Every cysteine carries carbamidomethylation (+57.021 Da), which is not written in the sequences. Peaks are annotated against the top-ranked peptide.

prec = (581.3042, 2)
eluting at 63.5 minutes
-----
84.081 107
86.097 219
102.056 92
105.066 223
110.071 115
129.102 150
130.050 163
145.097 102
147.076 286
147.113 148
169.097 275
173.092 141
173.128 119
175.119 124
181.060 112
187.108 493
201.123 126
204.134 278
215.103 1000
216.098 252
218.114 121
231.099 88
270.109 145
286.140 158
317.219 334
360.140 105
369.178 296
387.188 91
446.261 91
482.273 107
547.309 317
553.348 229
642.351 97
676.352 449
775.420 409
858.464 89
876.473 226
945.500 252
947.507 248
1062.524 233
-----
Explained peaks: y1+ at 147.113, y2+ at 204.134, y3+ at 317.219, y4+ at 446.261, y5+ at 547.309, y6+ at 676.352, y7+ at 775.420, y8+ at 876.473, y9+ at 947.507, y10+ at 1062.524, b2+ at 215.103, b3+ at 286.140, b4+ at 387.188, y1-H2O+ at 129.102, y8-H2O+ at 858.464, b4-H2O+ at 369.178, a2+ at 187.108, AT-CO internal at 145.097, AT internal at 173.092, TV-CO internal at 173.128, TV internal at 201.123, ET internal at 231.099, ETE internal at 360.140, K-NH3 immonium at 84.081, L/I immonium at 86.097, E immonium at 102.056
Suggested sequence: VDATVETELGK
Reliability: near certain, 99%
Mods: none
Calculated mass: 1160.5925 Da
Precursor mass error: +1.2 ppm
Bonds covered: 10 of 10
Protein's organism: Caenorhabditis elegans
Observed mass: 1160.594 Da
Order not fixed by the main ion series: none

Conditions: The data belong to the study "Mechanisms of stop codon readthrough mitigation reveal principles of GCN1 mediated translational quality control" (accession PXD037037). Organisms in this study: Caenorhabditis elegans and Homo sapiens. Digested with trypsin. Instrument used: Q Exactive HF. Fragmentation used: HCD.